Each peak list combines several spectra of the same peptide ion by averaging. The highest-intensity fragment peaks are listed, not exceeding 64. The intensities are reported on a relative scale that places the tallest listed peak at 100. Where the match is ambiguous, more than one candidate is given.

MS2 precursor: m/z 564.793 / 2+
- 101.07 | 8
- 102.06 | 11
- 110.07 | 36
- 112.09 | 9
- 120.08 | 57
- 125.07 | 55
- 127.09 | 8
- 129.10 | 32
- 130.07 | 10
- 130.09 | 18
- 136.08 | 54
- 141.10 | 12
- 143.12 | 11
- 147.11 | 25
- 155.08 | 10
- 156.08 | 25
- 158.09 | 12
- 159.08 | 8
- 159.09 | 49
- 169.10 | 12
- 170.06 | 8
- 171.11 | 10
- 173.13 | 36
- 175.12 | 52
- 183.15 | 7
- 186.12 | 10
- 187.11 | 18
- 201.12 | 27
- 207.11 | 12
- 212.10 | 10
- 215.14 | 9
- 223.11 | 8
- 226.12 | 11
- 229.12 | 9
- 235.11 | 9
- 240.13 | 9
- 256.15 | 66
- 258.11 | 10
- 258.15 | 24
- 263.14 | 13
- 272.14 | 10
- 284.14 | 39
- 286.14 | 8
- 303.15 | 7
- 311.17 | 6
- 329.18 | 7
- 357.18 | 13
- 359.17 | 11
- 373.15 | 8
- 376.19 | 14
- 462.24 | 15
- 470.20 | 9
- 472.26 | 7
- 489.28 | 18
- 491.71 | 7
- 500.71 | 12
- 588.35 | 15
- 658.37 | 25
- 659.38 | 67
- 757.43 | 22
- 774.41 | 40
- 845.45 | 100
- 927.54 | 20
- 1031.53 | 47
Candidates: {"PWADAVISNR": "99%"}
Modified residues: none
Explained intensity: 51%
Protein: Putative acyl-CoA thioester hydrolase YbhC (ybhC, P46130)
Position in protein: 373-382
Residues the ladder does not order: S8-N9
Peaks accounted for: immonium R-NH3 (112.09), internal AV-CO (143.12), y1-NH3 (158.09), immonium W (159.09), internal AV (171.11), internal IS-CO (173.13), y1 (175.12), internal IS (201.12), a2 (256.15), internal ADA (258.11), y2-NH3 (272.14), b2 (284.14), internal DAV (286.14), internal ADAV (357.18), y3-NH3 (359.17), internal WAD (373.15), y3 (376.19), b4 (470.20), y4-NH3 (472.26), y4 (489.28), y5 (588.35), y6 (659.38), y7 (774.41), y8 (845.45), y9 (1031.53)

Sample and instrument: Origin (species): Escherichia coli. Acquired with HCD fragmentation.